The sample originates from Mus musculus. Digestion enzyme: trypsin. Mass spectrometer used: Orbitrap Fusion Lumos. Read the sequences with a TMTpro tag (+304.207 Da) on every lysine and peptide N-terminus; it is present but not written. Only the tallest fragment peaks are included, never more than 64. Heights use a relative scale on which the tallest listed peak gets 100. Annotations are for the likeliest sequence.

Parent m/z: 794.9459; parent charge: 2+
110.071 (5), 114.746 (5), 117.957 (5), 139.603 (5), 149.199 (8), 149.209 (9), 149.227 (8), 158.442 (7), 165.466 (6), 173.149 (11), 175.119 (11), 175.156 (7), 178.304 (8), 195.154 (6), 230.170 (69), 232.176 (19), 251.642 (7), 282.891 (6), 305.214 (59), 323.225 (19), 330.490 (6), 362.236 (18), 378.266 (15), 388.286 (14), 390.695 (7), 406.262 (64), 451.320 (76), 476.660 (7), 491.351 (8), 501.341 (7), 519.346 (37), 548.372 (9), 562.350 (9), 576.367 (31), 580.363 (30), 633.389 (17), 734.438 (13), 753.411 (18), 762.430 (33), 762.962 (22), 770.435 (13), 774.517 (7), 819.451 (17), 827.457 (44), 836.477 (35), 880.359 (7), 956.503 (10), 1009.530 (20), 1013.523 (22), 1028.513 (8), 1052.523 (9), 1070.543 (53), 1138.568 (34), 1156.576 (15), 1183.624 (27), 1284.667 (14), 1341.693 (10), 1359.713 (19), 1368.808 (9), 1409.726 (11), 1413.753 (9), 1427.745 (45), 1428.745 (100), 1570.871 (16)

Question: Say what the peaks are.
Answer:
451.320 → y1 +K
580.363 → y2 +E
770.435 → y3 +W[+3.9949]
827.457 → y4 +G
956.503 → y5 +E
1013.523 → y6 +G
1070.543 → y7 +G
1183.624 → y8 +L
406.262 → b1 +T
519.346 → b2 +L
576.367 → b3 +G
633.389 → b4 +G
762.430 → b5 +E
819.451 → b6 +G
1009.530 → b7 +W[+3.9949]
1138.568 → b8 +E
562.350 → y2-H2O
753.411 → y3-NH3
1052.523 → y7-H2O
501.341 → b2-H2O
378.266 → a1
491.351 → a2
548.372 → a3
734.438 → a5
305.214 → tag ion

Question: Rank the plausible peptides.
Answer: TLGGEGW[+3.9949]EK
Estimated confidence: highly likely, 90%

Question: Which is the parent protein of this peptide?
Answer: FAD synthase (Flad1, Q8R123), residues 116 to 124.

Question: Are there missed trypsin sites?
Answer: None were missed.

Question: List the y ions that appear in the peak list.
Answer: y1, y2, y3, y4, y5, y6, y7 and y8.

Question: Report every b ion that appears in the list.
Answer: b1, b2, b3, b4, b5, b6, b7 and b8.